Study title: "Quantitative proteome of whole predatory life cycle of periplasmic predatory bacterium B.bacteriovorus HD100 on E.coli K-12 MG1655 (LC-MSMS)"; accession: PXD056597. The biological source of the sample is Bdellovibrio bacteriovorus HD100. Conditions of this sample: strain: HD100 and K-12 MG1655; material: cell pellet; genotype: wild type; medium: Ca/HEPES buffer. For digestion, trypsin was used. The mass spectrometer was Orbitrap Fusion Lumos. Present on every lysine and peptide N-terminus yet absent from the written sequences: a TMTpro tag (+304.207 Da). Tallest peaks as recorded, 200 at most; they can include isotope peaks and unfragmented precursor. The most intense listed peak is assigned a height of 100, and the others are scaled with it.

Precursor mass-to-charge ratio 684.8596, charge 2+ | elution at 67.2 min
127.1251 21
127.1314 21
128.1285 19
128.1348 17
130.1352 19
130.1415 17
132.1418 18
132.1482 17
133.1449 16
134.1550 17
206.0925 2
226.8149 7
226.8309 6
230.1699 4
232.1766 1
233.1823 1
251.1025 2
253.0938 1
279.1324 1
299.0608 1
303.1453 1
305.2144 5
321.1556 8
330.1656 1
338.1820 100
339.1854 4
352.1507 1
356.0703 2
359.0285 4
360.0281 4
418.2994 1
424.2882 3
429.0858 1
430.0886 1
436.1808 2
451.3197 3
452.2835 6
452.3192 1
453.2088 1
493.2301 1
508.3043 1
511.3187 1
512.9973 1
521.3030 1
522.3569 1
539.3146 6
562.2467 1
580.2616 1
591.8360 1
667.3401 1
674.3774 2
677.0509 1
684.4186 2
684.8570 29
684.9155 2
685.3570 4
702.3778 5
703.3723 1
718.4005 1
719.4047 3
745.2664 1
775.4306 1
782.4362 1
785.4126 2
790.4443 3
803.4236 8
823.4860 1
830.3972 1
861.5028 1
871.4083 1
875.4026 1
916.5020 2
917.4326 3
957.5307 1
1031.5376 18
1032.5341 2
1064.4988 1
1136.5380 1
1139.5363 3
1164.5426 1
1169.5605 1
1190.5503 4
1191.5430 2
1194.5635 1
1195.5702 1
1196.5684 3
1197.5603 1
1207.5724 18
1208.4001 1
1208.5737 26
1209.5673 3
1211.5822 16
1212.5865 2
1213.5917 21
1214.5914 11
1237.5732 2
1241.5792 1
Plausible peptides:
- FSYTLDYR, confident
Molecular formula: C58[13C]7H94N12[15N]2O18
Theoretical neutral mass: 1367.7046 Da
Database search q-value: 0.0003
Taxon: Bdellovibrio bacteriovorus
Measured neutral mass: 1367.705 Da
Order taken from the database: Y7-R8
Peak identities:
ion	m/z
y2	338.18
precursor++	684.86
tag reporter	127.13
tag reporter	127.13
tag reporter	128.13
tag reporter	130.14
b6	1031.54
tag reporter	132.14
tag reporter	134.16
tag reporter	132.15
tag reporter	130.14
tag reporter	128.13
tag reporter	133.14
b4	803.42
y2-NH3	321.16
b1	452.28
b2	539.31
tag ion	305.21
b3	702.38
precursor++ M+1	685.36
y2 M+1	339.19
a1	424.29
y7	917.43
internal SY	251.10
y3-NH3	436.18
a3	674.38
b4-H2O	785.41
b5	916.50
b6 M+1	1032.53
y6	830.40
y3	453.21
y5	667.34
internal TLD	330.17
b2-H2O	521.30
a4	775.43
internal SYT	352.15
internal YTLD	493.23
a2	511.32